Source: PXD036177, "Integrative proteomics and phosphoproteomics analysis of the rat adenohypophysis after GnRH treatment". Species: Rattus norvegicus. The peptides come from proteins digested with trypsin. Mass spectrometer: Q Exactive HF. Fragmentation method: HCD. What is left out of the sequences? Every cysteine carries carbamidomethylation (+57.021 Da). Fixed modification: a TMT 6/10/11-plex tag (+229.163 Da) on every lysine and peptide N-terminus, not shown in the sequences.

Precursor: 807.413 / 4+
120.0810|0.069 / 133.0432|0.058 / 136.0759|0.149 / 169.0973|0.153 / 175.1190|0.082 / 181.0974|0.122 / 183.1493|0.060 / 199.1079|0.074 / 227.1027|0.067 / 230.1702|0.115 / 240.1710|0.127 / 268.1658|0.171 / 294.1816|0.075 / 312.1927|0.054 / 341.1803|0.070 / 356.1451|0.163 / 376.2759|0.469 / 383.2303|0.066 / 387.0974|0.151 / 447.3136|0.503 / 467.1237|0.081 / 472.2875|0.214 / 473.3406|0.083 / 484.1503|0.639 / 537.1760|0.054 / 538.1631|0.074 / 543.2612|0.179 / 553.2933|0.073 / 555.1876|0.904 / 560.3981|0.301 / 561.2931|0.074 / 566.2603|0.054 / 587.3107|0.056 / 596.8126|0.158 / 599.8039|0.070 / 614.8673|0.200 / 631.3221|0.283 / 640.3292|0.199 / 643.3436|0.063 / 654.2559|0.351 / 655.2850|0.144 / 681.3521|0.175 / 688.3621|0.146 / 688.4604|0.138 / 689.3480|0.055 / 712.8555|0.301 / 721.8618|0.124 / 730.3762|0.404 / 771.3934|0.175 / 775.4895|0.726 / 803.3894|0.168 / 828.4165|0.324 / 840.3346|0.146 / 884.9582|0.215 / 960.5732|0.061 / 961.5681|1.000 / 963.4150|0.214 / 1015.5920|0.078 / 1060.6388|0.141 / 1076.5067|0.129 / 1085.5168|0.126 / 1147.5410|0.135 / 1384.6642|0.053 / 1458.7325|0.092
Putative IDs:
  ADHQPLTEASYVNLPTIALCN(+0.98)TDSPLR, 0.98
Modifications: deamidation on N21
Formula: C137[13C]4H225N36[15N]O47S
Theoretical neutral mass: 3225.6179 Da
Matched intensity: 32%
Measured neutral mass: 3225.623 Da
Ion assignments:
133.0432: Imm-C(cam)
136.0759: Imm-Y
175.1190: y1
230.1702: tag ion
294.1816: internal PLT-H2O
312.1927: internal PLT
341.1803: b4 2+
383.2303: internal PTIA
472.2875: y4
553.2933: b3
561.2931: b8 2+
587.3107: y5
596.8126: b9 2+
631.3221: b10-H2O 2+
640.3292: b10 2+
681.3521: b4
688.3621: y6
712.8555: b11-H2O 2+
721.8618: b11 2+
771.3934: b12 2+
803.3894: y7
828.4165: b13 2+
884.9582: b14 2+
963.4150: y8
1076.5067: y9
1147.5410: y10
1458.7325: y13